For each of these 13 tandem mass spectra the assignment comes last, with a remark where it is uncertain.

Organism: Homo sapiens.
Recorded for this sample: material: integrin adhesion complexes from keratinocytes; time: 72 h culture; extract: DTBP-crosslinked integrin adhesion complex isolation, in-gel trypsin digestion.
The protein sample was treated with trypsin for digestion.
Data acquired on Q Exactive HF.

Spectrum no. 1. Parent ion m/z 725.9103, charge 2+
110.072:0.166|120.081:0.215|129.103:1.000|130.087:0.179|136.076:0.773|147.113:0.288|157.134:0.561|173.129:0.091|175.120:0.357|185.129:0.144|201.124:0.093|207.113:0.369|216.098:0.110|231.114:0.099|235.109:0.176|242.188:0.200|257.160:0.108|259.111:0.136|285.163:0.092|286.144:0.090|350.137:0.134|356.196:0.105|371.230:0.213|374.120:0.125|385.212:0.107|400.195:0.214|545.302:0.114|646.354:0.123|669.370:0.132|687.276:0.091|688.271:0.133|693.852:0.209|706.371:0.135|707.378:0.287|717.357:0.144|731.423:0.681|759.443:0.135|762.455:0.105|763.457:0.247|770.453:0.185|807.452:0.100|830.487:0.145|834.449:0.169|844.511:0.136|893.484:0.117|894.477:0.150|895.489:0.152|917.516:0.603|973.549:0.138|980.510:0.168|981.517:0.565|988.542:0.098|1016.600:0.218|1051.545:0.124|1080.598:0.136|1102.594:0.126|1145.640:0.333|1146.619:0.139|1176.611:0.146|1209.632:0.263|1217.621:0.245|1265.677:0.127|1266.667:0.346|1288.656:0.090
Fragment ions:
175.120,y1+ +R
834.449,y8+
981.517,y9+ +F
1080.598,y10+ +V
1209.632,y11+ +E
669.370,y12++ +K
242.188,b2+ +LK
371.230,b3+ +E
257.160,y2-NH3+
770.453,y8-CH4SO+
1016.600,y10-CH4SO+
1145.640,y11-CH4SO+
120.081,F immonium
Best hit: LKEVFSM[+15.9949]AGVVVR (99%)
Modified residues: oxidation on M7
Mass error: +3.2 ppm

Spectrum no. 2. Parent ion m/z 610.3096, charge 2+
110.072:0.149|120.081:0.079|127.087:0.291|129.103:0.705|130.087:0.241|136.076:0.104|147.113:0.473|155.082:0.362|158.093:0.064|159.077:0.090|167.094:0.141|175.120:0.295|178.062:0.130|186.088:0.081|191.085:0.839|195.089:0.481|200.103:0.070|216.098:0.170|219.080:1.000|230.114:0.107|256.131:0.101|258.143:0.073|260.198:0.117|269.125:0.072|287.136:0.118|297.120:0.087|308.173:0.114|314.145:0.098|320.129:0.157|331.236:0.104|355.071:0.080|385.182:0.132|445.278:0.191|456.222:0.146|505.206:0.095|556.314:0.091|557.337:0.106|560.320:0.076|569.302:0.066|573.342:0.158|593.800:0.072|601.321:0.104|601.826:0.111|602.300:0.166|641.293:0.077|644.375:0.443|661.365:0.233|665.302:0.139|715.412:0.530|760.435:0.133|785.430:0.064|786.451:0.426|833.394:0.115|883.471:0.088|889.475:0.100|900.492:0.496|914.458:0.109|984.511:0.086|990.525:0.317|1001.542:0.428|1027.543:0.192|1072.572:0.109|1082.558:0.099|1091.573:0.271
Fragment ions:
147.113,y1+ +K
260.198,y2+ +I
331.236,y3+ +A
445.278,y4+ +N
573.342,y5+ +Q
644.375,y6+ +A
715.412,y7+ +A
786.451,y8+ +A
900.492,y9+ +N
1001.542,y10+ +T
1072.572,y11+ +A
219.080,b2+ +M[+15.9949]A
320.129,b3+ +T
505.206,b5+ +NA
129.103,y1-H2O+
130.087,y1-NH3+
556.314,y5-NH3+
883.471,y9-NH3+
984.511,y10-NH3+
155.082,b2-CH4SO+
256.131,b3-CH4SO+
191.085,a2+
158.093,internal-NA-CO
186.088,internal-NA
200.103,internal-AQ
216.098,internal-TN
269.125,internal-ATN-H2O
287.136,internal-ATN
314.145,internal-AQN
385.182,internal-AAQN
Best hit: M[+15.9949]ATNAAAQNAIK (99%)
Modified residues: oxidation on M1
Mass error: +1.6 ppm

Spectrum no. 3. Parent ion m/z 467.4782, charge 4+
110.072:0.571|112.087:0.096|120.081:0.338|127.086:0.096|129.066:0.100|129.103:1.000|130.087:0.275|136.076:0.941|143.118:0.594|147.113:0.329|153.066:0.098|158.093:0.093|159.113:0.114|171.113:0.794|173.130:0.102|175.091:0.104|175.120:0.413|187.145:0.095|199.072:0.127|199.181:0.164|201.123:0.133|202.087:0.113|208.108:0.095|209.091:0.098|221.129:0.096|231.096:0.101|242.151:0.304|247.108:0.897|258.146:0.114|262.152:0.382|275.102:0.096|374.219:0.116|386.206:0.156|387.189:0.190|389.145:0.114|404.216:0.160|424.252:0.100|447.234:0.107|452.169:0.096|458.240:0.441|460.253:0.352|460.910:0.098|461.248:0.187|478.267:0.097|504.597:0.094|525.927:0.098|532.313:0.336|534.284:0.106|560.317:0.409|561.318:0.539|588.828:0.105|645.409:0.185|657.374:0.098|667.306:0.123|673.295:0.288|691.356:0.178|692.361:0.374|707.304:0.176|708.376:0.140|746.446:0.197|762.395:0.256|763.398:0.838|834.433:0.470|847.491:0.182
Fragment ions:
147.113,y1+ +K
404.216,y3+ +QE
532.313,y4+ +K
746.446,y6+ +TL
847.491,y7+ +T
424.252,y7++
588.828,y10++ +TEV
525.927,y13+++ +DM[+15.9949]H
129.103,y1-H2O+
130.087,y1-NH3+
258.146,y2-H2O+
386.206,y3-H2O+
387.189,y3-NH3+
275.102,b2-NH3+
389.145,b3-H2O+
452.169,b7-H2O++
110.072,H immonium
136.076,Y immonium
Best hit: QYDM[+15.9949]HTEVTTLKQEK (99%)
Modified residues: oxidation on M4
Mass error: +0.4 ppm

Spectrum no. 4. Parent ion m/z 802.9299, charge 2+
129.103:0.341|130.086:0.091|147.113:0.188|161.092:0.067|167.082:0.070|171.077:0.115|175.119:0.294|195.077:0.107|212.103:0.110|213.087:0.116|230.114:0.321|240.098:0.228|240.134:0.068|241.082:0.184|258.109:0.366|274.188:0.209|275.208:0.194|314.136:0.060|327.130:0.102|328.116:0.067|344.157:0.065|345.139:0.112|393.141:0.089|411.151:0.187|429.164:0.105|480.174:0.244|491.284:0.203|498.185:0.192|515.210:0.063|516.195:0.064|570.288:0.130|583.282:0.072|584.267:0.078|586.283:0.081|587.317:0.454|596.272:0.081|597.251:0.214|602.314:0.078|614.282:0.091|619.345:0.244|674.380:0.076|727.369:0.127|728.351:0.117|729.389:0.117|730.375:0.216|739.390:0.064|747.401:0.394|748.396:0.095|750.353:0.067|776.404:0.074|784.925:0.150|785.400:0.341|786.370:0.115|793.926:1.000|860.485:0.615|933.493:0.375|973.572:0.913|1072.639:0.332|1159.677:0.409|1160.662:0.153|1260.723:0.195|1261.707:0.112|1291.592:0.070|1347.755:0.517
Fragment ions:
147.113,y1+ +K
275.208,y2+ +K
491.284,y4+ +SE
619.345,y5+ +Q
747.401,y6+ +Q
860.485,y7+ +L
973.572,y8+ +L
1072.639,y9+ +V
1159.677,y10+ +S
1260.723,y11+ +T
1347.755,y12+ +S
674.380,y12++
258.109,b2+ +QE
345.139,b3+ +S
129.103,y1-H2O+
130.086,y1-NH3+
602.314,y5-NH3+
729.389,y6-H2O+
730.375,y6-NH3+
240.098,b2-H2O+
241.082,b2-NH3+
327.130,b3-H2O+
328.116,b3-NH3+
429.164,b4-NH3+
515.210,b5-H2O+
516.195,b5-NH3+
614.282,b6-H2O+
727.369,b7-H2O+
728.351,b7-NH3+
230.114,a2+
793.926,prec-H2O++
344.157,internal-QQS
Best hit: QESTSVLLQQSEKK (99%)
Modified residues: none
Mass error: +2.2 ppm

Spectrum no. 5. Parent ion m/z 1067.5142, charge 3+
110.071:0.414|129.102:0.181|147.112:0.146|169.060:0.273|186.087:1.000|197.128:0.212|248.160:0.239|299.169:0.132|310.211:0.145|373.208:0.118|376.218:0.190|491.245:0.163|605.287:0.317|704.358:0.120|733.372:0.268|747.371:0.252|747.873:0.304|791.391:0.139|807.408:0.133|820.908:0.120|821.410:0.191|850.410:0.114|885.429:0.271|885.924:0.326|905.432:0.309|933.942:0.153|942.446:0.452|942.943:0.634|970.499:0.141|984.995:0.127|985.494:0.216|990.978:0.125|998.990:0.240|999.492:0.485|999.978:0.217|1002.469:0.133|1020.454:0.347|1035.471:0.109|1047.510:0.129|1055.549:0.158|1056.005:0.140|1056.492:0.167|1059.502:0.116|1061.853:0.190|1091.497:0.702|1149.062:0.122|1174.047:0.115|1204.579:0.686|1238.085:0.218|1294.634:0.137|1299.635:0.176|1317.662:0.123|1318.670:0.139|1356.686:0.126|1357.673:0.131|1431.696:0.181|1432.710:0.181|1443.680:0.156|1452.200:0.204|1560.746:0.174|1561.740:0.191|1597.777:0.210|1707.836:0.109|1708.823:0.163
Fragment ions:
147.112,y1+ +K
248.160,y2+ +T
376.218,y3+ +Q
491.245,y4+ +D
605.287,y5+ +N
704.358,y6+ +V
791.391,y7+ +S
905.432,y8+ +N
1020.454,y9+ +D
1091.497,y10+ +A
1204.579,y11+ +L
1317.662,y12+ +I
1431.696,y13+ +N
1560.746,y14+ +E
1707.836,y15+ +F
1059.502,y19++
186.087,b2+ +GQ
299.169,b3+ +I
970.499,b9+
1299.635,b12+ +LTD
1356.686,b13+ +G
747.371,b14++ +H
820.908,b15++ +F
885.429,b16++ +E
942.446,b17++ +N
998.990,b18++ +I
129.102,y1-H2O+
942.943,y17-NH3++
169.060,b2-NH3+
933.942,b17-NH3++
1061.853,prec-NH3+++
110.071,H immonium
747.873,b14++ isotope
821.410,b15++ isotope
885.924,b16++ isotope
999.492,b18++ isotope
1318.670,y12+ isotope
1432.710,y13+ isotope
1561.740,y14+ isotope
Best hit: GQINNSIKDLTDGHFENILADNSVNDQTK (90%)
Modified residues: none
Mass error: -5.4 ppm

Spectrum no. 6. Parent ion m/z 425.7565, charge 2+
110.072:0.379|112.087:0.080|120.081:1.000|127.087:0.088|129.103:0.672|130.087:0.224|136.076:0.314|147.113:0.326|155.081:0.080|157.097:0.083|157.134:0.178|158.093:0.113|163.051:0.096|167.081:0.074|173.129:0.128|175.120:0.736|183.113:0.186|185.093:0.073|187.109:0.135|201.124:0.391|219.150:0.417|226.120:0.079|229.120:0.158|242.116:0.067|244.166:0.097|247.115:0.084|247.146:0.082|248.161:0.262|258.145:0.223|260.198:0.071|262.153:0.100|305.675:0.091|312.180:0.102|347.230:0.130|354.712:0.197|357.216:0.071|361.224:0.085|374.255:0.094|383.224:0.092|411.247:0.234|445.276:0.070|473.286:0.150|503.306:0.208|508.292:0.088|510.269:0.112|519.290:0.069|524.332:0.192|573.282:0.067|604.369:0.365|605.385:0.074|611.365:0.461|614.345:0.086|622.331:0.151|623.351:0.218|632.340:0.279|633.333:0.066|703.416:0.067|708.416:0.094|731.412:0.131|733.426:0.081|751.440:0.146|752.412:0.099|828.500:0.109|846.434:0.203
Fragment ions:
147.113,y1+ +K
248.161,y2+ +T
347.230,y3+ +V
604.369,y6+ +TGV
751.440,y7+ +F
247.146,b2+ +VF
129.103,y1-H2O+
130.087,y1-NH3+
733.426,y7-H2O+
219.150,a2+
258.145,internal-TGV
357.216,internal-TGVV
120.081,F immonium
Best hit: VFTGVVTK (99%)
Modified residues: none
Mass error: +2.9 ppm

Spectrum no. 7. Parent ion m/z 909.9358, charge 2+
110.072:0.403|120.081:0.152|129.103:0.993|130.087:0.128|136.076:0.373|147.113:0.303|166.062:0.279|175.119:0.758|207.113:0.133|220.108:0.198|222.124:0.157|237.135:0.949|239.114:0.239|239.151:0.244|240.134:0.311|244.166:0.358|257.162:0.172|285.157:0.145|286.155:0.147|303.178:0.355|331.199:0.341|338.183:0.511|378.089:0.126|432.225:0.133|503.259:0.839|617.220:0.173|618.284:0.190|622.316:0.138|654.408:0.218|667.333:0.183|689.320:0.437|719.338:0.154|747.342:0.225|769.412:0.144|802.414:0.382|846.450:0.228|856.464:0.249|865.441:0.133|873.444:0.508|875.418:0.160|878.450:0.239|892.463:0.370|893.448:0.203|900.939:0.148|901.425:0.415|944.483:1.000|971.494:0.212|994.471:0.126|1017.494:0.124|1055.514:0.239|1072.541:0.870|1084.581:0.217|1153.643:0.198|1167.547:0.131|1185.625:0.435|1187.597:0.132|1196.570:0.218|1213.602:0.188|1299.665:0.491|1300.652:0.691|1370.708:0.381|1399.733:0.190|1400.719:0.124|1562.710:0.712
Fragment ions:
175.119,y1+ +R
303.178,y2+ +Q
432.225,y3+ +E
503.259,y4+ +A
618.284,y5+ +D
689.320,y6+ +A
802.414,y7+ +I
873.444,y8+ +A
1562.710,y14+
257.162,b2+ +KQ
286.155,y2-NH3+
239.151,b2-H2O+
240.134,b2-NH3+
900.939,prec-H2O++
901.425,prec-NH3++
Best hit: KQC[+57.0215]ADLETAIADAEQR (99%)
Modified residues: carbamidomethylation on C3
Mass error: -0.4 ppm

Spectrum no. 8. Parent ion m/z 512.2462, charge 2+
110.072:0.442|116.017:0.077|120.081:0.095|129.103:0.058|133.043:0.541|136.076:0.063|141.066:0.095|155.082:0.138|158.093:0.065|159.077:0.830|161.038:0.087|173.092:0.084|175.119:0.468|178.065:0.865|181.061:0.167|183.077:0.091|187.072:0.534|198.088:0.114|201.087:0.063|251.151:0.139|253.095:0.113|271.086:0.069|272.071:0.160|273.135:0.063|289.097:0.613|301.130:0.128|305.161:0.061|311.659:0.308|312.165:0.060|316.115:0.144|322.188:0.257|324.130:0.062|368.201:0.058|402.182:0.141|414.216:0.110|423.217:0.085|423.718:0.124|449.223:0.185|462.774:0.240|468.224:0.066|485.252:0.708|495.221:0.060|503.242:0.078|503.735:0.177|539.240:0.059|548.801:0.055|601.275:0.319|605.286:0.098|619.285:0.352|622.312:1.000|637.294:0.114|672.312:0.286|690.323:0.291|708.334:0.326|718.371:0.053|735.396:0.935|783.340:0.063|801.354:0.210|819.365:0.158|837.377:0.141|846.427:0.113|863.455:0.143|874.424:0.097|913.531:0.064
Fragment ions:
175.119,y1+ +R
322.188,y2+ +F
485.252,y3+ +Y
622.312,y4+ +H
311.659,y4++
735.396,y5+ +L
368.201,y5++
863.455,y6+ +Q
289.097,b2+ +C[+57.0215]Q
402.182,b3+ +L
539.240,b4+ +H
158.093,y1-NH3+
305.161,y2-NH3+
468.224,y3-NH3+
605.286,y4-NH3+
718.371,y5-NH3+
846.427,y6-NH3+
423.718,y6-NH3++
271.086,b2-H2O+
272.071,b2-NH3+
133.043,a1+
503.242,prec-H2O++
503.735,prec-NH3++
251.151,internal-LH
273.135,internal-HY-CO
301.130,internal-HY
414.216,internal-LHY
110.072,H immonium
120.081,F immonium
136.076,Y immonium
Best hit: C[+57.0215]QLHYFR (99%)
Modified residues: carbamidomethylation on C1
Mass error: +2.2 ppm

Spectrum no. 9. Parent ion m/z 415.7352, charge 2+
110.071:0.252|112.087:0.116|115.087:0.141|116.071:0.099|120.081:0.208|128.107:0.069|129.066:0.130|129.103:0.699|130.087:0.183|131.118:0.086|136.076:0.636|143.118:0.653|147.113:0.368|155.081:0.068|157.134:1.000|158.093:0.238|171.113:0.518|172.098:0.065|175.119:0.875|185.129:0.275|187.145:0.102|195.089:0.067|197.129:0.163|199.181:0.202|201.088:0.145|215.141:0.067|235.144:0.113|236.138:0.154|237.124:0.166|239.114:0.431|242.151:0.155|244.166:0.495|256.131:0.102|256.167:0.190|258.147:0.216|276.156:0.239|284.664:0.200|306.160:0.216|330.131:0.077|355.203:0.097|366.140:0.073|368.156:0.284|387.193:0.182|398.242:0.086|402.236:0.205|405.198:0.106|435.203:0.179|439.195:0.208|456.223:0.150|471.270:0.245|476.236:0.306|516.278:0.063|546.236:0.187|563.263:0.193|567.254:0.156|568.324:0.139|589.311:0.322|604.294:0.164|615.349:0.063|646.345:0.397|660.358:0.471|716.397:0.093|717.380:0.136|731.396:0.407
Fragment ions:
147.113,y1+ +K
276.156,y2+ +E
405.198,y3+ +E
476.236,y4+ +A
660.358,y6+ +AL
731.396,y7+ +A
171.113,b2+ +VA
242.151,b3+ +A
129.103,y1-H2O+
130.087,y1-NH3+
258.147,y2-H2O+
387.193,y3-H2O+
143.118,a2+
256.167,internal-AAL
330.131,internal-AEE
Best hit: VAALAEEK (99%)
Modified residues: none
Mass error: +1.6 ppm

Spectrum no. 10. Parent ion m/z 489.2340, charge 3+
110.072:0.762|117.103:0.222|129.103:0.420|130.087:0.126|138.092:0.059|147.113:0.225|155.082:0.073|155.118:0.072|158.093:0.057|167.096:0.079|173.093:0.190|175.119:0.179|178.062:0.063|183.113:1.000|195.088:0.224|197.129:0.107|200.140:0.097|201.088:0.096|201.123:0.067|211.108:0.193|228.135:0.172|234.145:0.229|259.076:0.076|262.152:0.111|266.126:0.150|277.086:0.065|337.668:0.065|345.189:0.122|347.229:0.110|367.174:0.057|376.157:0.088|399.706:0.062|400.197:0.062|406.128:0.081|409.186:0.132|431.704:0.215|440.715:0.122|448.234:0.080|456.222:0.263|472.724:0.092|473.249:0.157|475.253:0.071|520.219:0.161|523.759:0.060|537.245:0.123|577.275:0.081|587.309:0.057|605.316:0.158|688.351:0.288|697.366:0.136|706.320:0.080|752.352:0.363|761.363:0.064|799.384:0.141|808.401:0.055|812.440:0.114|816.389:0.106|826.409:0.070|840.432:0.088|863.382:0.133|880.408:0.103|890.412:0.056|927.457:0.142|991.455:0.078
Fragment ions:
147.113,y1+ +K
201.088,b2+ +AE
129.103,y1-H2O+
130.087,y1-NH3+
173.093,a2+
Best hit: AEEAM[+15.9949]QEASDLKK (60%) / NSLTFPDDNDISK (10%) / other (30%)
More than one sequence is compatible with the scan.

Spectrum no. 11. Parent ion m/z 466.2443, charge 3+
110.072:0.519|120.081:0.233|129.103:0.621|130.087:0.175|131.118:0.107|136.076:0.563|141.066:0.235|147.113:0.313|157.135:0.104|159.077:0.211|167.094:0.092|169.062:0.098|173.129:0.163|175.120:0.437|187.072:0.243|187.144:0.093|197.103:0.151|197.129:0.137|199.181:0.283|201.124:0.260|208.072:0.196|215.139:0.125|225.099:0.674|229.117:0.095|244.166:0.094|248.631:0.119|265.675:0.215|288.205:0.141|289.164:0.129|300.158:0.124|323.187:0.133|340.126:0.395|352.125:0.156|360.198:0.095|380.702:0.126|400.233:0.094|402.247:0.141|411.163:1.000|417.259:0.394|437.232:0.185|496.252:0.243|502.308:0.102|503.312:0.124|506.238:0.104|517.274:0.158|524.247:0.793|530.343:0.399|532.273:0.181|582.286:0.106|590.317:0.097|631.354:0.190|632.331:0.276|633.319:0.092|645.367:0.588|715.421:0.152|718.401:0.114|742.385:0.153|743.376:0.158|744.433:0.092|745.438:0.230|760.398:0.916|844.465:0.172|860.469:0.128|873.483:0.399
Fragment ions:
147.113,y1+ +K
417.259,y3+ +NR
530.343,y4+ +L
265.675,y4++
645.367,y5+ +D
323.187,y5++
760.398,y6+ +D
380.702,y6++
873.483,y7+ +I
437.232,y11+++
225.099,b2+ +SH
340.126,b3+ +D
411.163,b4+ +A
524.247,b5+ +I
129.103,y1-H2O+
130.087,y1-NH3+
400.233,y3-NH3+
742.385,y6-H2O+
743.376,y6-NH3+
506.238,b5-H2O+
197.103,a2+
496.252,a5+
159.077,internal-DA-CO
187.072,internal-DA
201.124,internal-ID-CO
229.117,internal-ID
300.158,internal-DAI
110.072,H immonium
Best hit: SHDAIIDDLNRK (99%)
Modified residues: none
Mass error: +0.3 ppm

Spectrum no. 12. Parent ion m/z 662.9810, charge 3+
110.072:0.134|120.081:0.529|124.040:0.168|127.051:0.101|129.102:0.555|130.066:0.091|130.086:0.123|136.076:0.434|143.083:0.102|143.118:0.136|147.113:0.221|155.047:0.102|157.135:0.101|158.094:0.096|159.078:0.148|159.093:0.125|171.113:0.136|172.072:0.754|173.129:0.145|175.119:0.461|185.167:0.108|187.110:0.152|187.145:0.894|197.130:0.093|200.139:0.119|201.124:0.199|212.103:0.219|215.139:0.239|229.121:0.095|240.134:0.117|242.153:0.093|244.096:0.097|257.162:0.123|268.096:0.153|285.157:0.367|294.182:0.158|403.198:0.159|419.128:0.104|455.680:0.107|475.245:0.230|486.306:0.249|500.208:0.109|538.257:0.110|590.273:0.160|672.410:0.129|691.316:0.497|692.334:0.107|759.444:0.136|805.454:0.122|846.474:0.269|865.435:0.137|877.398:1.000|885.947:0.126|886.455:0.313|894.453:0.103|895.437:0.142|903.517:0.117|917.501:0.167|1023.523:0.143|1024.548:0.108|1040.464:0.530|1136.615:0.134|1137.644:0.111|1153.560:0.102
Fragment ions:
175.119,y1+ +R
486.306,y4+ +PTL
672.410,y6+ +SV
759.444,y7+ +S
846.474,y8+ +S
917.501,y9+ +A
419.128,b3+ +C[+57.0215]EE
158.094,y1-NH3+
120.081,F immonium
Best hit: C[+57.0215]EEFFSQAAASSSVPTLR (90%)
Modified residues: carbamidomethylation on C1
Mass error: +3.0 ppm

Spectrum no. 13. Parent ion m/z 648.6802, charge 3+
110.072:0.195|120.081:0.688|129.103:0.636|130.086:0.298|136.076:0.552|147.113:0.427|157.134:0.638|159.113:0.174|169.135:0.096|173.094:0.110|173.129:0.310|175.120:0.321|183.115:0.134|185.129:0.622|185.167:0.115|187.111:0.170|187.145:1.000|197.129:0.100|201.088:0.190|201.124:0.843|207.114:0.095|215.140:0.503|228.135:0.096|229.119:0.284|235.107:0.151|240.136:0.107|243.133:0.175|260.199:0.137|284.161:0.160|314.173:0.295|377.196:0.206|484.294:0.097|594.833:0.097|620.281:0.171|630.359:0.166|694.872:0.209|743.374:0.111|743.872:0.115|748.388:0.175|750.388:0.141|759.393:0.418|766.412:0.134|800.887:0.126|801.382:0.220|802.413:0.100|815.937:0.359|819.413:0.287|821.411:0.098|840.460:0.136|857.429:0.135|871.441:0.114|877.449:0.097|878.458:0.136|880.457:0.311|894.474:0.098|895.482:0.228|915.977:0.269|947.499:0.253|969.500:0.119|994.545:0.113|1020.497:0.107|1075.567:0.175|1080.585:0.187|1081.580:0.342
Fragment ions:
175.120,y1+ +R
377.196,y3+ +MA
620.281,y5+ +QD
748.388,y6+ +K
819.413,y7+ +A
947.499,y8+ +K
1075.567,y9+ +Q
594.833,y10++ +L
630.359,y11++ +A
694.872,y12++ +E
759.393,y13++ +E
815.937,y14++ +L
880.457,y15++ +E
915.977,y16++ +A
185.129,b2+ +LA
314.173,b3+ +E
750.388,y13-H2O++
871.441,y15-H2O++
157.134,a2+
Best hit: LAELEEALQKAKQDMAR (99%)
Modified residues: none
Mass error: +2.1 ppm